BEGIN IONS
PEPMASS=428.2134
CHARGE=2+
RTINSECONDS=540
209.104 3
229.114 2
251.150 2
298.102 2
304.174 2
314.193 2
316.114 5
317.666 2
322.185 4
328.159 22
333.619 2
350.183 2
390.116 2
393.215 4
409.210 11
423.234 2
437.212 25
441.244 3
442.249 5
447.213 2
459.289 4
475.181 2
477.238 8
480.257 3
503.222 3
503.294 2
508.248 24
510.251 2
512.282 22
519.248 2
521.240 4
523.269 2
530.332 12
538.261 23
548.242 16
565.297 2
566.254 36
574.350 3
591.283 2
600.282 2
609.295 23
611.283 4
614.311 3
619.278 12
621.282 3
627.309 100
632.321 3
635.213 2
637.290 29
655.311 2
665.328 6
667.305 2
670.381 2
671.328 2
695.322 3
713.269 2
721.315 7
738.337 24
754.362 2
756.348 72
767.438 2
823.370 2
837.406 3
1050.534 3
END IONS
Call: VEDALHAT
Conf.: almost certain
PTMs: none | Elemental formula: C36H58N10O14 | Error: -1.3 ppm | Intensity explained: 54% | Backbone bonds with an ion: 6 of 7 | Specificity: one end was not made by the enzyme | Order not fixed by the main ion series: A7-T8
Fragment annotation:
328.159	y3
441.244	y4
512.282	y5
627.309	y6
756.348	y7
229.114	b2
665.328	b6
423.234	y4-H2O
609.295	y6-H2O
738.337	y7-H2O
510.251	b5-H2O
209.104	internal-HA
251.150	internal-LH
298.102	internal-EDA-H2O
316.114	internal-EDA
322.185	internal-ALH
437.212	internal-DALH

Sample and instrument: Proteolytic enzyme: trypsin. Spectra were acquired on timsTOF Pro.